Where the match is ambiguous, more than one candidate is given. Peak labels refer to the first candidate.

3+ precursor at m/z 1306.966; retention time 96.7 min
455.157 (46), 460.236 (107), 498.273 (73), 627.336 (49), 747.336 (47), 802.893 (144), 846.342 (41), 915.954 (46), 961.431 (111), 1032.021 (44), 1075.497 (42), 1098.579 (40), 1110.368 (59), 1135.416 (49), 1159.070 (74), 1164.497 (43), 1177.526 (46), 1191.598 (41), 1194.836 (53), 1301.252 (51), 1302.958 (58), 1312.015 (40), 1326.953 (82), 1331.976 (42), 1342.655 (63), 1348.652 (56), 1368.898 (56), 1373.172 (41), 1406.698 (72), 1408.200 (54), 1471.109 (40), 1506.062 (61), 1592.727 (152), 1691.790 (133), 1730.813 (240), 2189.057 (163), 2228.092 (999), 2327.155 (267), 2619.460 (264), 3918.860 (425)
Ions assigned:
460.236: y4+
498.273: internal PMGLV
961.431: b8+
1177.526: y9+
1592.727: b14+
1691.790: b15+
1730.813: y15+
2189.057: b20+
2228.092: y20+
2327.155: y21+
3918.860: precursor+
Hits:
#1 ITDTEC[Carbamidomethyl]LQFGAEQVVPMGLVQPASAVIYDYYSPEK - 60%
Precursor neutral mass: 3917.876 Da

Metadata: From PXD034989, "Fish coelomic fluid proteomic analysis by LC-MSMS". Proteolysis was carried out with trypsin. Spectra were acquired on timsTOF Pro.